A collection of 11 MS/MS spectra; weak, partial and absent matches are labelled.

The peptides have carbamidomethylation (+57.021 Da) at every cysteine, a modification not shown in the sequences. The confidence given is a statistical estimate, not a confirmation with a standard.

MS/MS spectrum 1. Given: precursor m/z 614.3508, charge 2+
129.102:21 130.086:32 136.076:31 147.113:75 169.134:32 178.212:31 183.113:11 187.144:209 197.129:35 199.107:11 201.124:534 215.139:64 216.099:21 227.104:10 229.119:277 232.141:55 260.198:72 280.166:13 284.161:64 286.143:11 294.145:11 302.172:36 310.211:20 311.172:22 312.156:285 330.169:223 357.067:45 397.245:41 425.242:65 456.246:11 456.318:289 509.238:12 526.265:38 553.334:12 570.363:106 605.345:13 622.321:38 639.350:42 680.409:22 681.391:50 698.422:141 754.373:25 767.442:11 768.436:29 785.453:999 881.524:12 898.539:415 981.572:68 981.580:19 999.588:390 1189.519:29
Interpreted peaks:
m/z 129.102: y1-18
m/z 130.086: y1-17
m/z 147.113: y1
m/z 169.134: int(PV-28)
m/z 187.144: int(LT-28)
m/z 197.129: int(PV)
m/z 201.124: a2
m/z 215.139: int(LT)
m/z 216.099: int(SQ)
m/z 229.119: b2
m/z 260.198: y2
m/z 302.172: a3
m/z 310.211: int(PVL)
m/z 311.172: int(NPV)
m/z 312.156: b3-18
m/z 330.169: b3
m/z 425.242: b4-18
m/z 456.318: y4
m/z 553.334: y5-17
m/z 570.363: y5
m/z 605.345: prec-18(2+)
m/z 681.391: y6-17
m/z 698.422: y6
m/z 754.373: b7-18
m/z 767.442: y7-18
m/z 785.453: y7
m/z 898.539: y8
m/z 981.572: y9-18
m/z 999.588: y9
Proposed sequence: DLTLSQNPVLK
Posterior probability: 0.99
Chemical formula: C54H94N14O18 | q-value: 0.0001 | Observed mass: 1226.687 Da

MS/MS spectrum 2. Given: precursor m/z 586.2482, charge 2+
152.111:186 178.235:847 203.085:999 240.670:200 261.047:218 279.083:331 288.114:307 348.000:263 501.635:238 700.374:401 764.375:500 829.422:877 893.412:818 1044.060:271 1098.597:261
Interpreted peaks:
m/z 279.083: b2
m/z 700.374: y7-64
m/z 764.375: y7
m/z 829.422: y8-64
m/z 893.412: y8
Proposed sequence: M(+15.99)METGM(+15.99)NVAR
Posterior probability: 0.35
Next best: MM(+15.99)ETGM(+15.99)NVAR, probability 0.25
Observed mass: 1170.482 Da

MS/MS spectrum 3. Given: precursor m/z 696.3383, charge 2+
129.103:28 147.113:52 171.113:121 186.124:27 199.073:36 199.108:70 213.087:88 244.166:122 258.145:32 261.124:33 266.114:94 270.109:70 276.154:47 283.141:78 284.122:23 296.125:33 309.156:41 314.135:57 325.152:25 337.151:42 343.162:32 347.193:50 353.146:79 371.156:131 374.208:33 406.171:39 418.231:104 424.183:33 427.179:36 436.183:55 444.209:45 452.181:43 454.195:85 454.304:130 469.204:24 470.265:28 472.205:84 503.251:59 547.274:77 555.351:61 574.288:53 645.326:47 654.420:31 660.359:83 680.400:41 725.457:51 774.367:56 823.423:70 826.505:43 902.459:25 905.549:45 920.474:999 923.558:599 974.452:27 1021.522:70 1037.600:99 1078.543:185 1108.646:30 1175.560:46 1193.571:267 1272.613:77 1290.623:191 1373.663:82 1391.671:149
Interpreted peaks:
m/z 129.103: y1-18
m/z 147.113: y1
m/z 171.113: a2
m/z 199.108: b2
m/z 213.087: int(PD)
m/z 258.145: y2-18
m/z 261.124: int(PY)
m/z 270.109: int(PDG)
m/z 276.154: y2
m/z 296.125: b3-18
m/z 314.135: b3
m/z 343.162: a4
m/z 347.193: y3
m/z 353.146: b4-18
m/z 371.156: b4
m/z 374.208: int(PYL)
m/z 418.231: y4
m/z 444.209: a5
m/z 454.195: b5-18
m/z 472.205: b5
m/z 503.251: int(PYLE)
m/z 547.274: y5
m/z 574.288: int(PYLEA)
m/z 645.326: int(PYLEAA)
m/z 660.359: y6
m/z 823.423: y7
m/z 902.459: y8-18
m/z 920.474: y8
m/z 974.452: b9
m/z 1021.522: y9
m/z 1078.543: y10
m/z 1175.560: y11-18
m/z 1193.571: y11
m/z 1272.613: y12-18
m/z 1290.623: y12
m/z 1391.671: prec
Proposed sequence: TPDGTPYLEAAEK
Posterior probability: 0.85
Next best: TPDGTPYIEAAEK, probability 0.10
Chemical formula: C61H94N14O23 | Observed mass: 1390.662 Da

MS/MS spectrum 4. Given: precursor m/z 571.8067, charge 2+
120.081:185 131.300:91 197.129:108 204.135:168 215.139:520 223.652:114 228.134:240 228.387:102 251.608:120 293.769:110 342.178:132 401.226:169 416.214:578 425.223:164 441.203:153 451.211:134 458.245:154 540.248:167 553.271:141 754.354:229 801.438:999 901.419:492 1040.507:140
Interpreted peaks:
m/z 228.134: b2
m/z 342.178: b3
m/z 401.226: y7(2+)
m/z 458.245: y8(2+)
m/z 801.438: y7
Proposed sequence: LNNPTGGWRK
Posterior probability: 0.60
Observed mass: 1141.599 Da

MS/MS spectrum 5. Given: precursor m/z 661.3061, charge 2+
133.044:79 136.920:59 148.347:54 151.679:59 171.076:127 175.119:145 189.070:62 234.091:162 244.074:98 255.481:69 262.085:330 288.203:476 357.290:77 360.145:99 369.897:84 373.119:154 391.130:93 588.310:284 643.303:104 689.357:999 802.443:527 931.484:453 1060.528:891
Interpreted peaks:
m/z 133.044: a1
m/z 175.119: y1
m/z 234.091: a2
m/z 244.074: b2-18
m/z 262.085: b2
m/z 288.203: y2
m/z 373.119: b3-18
m/z 391.130: b3
m/z 588.310: y5
m/z 689.357: y6
m/z 802.443: y7
m/z 931.484: y8
m/z 1060.528: y9
Proposed sequence: CTEELTANDLR
Posterior probability: 0.99
Chemical formula: C52H88N16O22S | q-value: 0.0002 | Observed mass: 1320.598 Da

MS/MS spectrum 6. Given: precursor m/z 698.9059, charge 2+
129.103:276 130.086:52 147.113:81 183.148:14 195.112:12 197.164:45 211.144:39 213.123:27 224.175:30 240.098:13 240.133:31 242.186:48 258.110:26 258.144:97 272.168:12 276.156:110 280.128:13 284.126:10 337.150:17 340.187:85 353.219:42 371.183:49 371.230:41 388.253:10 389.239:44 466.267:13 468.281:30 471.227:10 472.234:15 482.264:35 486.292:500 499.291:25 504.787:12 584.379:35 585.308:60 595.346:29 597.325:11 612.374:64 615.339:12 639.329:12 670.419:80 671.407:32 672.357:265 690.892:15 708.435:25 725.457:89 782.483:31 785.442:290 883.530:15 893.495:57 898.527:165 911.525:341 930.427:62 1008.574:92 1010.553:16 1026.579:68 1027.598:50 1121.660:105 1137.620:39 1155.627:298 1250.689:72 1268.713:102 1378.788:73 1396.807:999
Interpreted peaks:
m/z 129.103: y1-18
m/z 130.086: y1-17
m/z 147.113: y1
m/z 183.148: int(PL-28)
m/z 211.144: int(PL)
m/z 224.175: b2-18
m/z 240.098: int(EQ-18)
m/z 242.186: b2
m/z 258.110: int(EQ)
m/z 258.144: y2-18
m/z 276.156: y2
m/z 284.126: int(GEP)
m/z 340.187: int(EPL)
m/z 353.219: b3-18
m/z 371.230: b3
m/z 389.239: y3
m/z 468.281: y4-18
m/z 482.264: b4-17
m/z 486.292: y4
m/z 499.291: b4
m/z 504.787: b9(2+)
m/z 584.379: a5
m/z 595.346: b5-17
m/z 597.325: y5-18
m/z 612.374: b5
m/z 615.339: y5
m/z 672.357: y6
m/z 708.435: b6-17
m/z 725.457: b6
m/z 782.483: b7
m/z 785.442: y7
m/z 883.530: a8
m/z 898.527: y8
m/z 911.525: b8
m/z 1008.574: b9
m/z 1026.579: y9
m/z 1121.660: b10
m/z 1137.620: y10-18
m/z 1155.627: y10
m/z 1250.689: b11
m/z 1268.713: y11
m/z 1396.807: prec
Proposed sequence: KLEQILGEPLEK
Posterior probability: 0.99
Chemical formula: C63H109N15O20 | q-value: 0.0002 | Observed mass: 1395.797 Da

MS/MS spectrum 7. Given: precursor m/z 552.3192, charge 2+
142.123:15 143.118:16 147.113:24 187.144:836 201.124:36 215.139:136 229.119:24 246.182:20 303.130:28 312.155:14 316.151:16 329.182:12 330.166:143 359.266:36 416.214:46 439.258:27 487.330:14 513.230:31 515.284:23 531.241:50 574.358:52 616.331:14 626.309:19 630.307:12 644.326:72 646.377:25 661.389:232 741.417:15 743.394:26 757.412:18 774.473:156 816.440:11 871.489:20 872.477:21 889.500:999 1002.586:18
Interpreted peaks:
m/z 147.113: y1
m/z 187.144: a2
m/z 201.124: int(IS)
m/z 215.139: b2
m/z 229.119: int(ID)
m/z 246.182: y2
m/z 303.130: int(SSQ)
m/z 312.155: b3-18
m/z 316.151: int(DIS)
m/z 329.182: int(SQL)
m/z 330.166: b3
m/z 359.266: y3
m/z 416.214: int(ISSQ)
m/z 574.358: y5
m/z 661.389: y6
m/z 774.473: y7
m/z 871.489: y8-18
m/z 872.477: y8-17
m/z 889.500: y8
m/z 1002.586: y9
Proposed sequence: TIDISSQLVK
Posterior probability: 0.99
Chemical formula: C48H86N12O17 | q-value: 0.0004 | Observed mass: 1102.624 Da

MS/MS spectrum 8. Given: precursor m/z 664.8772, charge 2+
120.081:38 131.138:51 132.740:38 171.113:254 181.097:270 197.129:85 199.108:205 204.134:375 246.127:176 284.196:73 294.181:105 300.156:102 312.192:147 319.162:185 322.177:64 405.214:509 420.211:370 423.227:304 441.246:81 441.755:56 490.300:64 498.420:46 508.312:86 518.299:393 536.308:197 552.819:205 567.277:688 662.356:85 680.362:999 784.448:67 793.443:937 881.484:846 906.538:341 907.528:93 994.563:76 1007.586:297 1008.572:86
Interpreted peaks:
m/z 120.081: F immonium
m/z 171.113: int(PT-28)
m/z 181.097: int(PT-18)
m/z 197.129: a2
m/z 199.108: int(PT)
m/z 204.134: y2
m/z 294.181: a3
m/z 312.192: int(LPT)
m/z 319.162: y3
m/z 322.177: b3
m/z 405.214: b4-18
m/z 420.211: y4
m/z 423.227: b4
m/z 508.312: a5
m/z 518.299: b5-18
m/z 536.308: b5
m/z 552.819: y10(2+)
m/z 567.277: y5
m/z 662.356: y6-18
m/z 680.362: y6
m/z 793.443: y7
m/z 906.538: y8
m/z 1007.586: y9
Proposed sequence: (-17.03)-QLPTLLLFTDGK
Posterior probability: 0.99
Chemical formula: C63H101N13O18 | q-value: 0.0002 | Observed mass: 1327.740 Da

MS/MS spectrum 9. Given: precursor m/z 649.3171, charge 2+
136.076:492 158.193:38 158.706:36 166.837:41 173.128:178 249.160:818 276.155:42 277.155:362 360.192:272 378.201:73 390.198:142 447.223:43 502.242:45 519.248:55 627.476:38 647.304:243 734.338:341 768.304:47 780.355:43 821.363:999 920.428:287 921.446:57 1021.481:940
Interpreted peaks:
m/z 136.076: Y immonium
m/z 249.160: a2
m/z 276.155: y2
m/z 277.155: b2
m/z 360.192: b3-18
m/z 378.201: b3
m/z 390.198: y3
m/z 502.242: y10-18(2+)
m/z 519.248: y4
m/z 647.304: y6
m/z 734.338: y7
m/z 821.363: y8
m/z 920.428: y9
m/z 1021.481: y10
Proposed sequence: YLTVSSGAENEK
Posterior probability: 0.99
Chemical formula: C55H88N14O22 | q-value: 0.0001 | Observed mass: 1296.620 Da

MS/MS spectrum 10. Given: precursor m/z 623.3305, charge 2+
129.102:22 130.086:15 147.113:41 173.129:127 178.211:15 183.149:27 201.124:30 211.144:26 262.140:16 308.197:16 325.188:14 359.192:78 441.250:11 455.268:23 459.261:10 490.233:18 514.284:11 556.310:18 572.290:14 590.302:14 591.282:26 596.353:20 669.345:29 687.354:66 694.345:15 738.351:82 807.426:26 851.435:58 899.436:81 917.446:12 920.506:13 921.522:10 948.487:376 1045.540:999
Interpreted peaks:
m/z 129.102: y1-18
m/z 130.086: y1-17
m/z 147.113: y1
m/z 173.129: a2
m/z 183.149: int(LP-28)
m/z 201.124: b2
m/z 211.144: int(LP)
m/z 262.140: y2
m/z 308.197: int(LPP)
m/z 359.192: y3
m/z 455.268: int(PPLF)
m/z 459.261: int(PLFT)
m/z 490.233: y4
m/z 556.310: int(PPLFT)
m/z 590.302: int(PLFTM)
m/z 591.282: y5
m/z 687.354: int(PPLFTM)
m/z 738.351: y6
m/z 851.435: y7
m/z 948.487: y8
m/z 1045.540: y9
Proposed sequence: SLPPLFTMPDK
Posterior probability: 0.99
Chemical formula: C58H92N12O16S | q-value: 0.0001 | Observed mass: 1244.646 Da

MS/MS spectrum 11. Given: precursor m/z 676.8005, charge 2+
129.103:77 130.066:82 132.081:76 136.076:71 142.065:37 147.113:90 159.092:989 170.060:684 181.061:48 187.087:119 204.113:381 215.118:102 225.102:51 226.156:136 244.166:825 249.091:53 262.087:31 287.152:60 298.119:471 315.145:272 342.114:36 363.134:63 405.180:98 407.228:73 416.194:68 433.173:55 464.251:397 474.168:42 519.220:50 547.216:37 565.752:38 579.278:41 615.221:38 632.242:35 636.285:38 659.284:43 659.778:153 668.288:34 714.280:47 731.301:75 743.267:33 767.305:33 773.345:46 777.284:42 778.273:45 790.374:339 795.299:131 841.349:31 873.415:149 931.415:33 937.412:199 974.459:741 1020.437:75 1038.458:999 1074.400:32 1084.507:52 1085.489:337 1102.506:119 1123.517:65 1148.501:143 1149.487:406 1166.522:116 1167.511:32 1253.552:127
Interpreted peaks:
m/z 129.103: y1-18
m/z 136.076: Y immonium
m/z 147.113: y1
m/z 159.092: W immonium
m/z 226.156: y2-18
m/z 244.166: y2
m/z 249.091: int(TM(+15.99))
m/z 262.087: int(M(+15.99)N)
m/z 287.152: a2
m/z 298.119: b2-17
m/z 315.145: b2
m/z 363.134: int(TM(+15.99)N)
m/z 407.228: y3
m/z 416.194: b3
m/z 433.173: int(PDGY)
m/z 464.251: y4
m/z 474.168: int(M(+15.99)NPD)
m/z 579.278: y5
m/z 668.288: prec-17(2+)
m/z 773.345: y7-17
m/z 790.374: y7
m/z 873.415: y8-64
m/z 937.412: y8
m/z 974.459: y9-64
m/z 1020.437: y9-18
m/z 1038.458: y9
m/z 1148.501: y10-18
m/z 1149.487: y10-17
m/z 1166.522: y10
Proposed sequence: WQTM(+15.99)NPDGYPK
Posterior probability: 0.99
Chemical formula: C60H85N15O19S | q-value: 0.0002 | Observed mass: 1351.586 Da

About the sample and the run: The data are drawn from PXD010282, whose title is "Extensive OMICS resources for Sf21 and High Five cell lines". Species in the dataset: Spodoptera frugiperda and Trichoplusia ni. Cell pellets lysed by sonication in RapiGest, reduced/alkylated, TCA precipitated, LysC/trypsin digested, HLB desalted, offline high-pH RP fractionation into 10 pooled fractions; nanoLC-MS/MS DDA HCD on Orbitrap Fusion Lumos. Peptides were generated by digestion with trypsin. Fragment peaks have been charge-reduced to 1+ wherever their charge could be determined.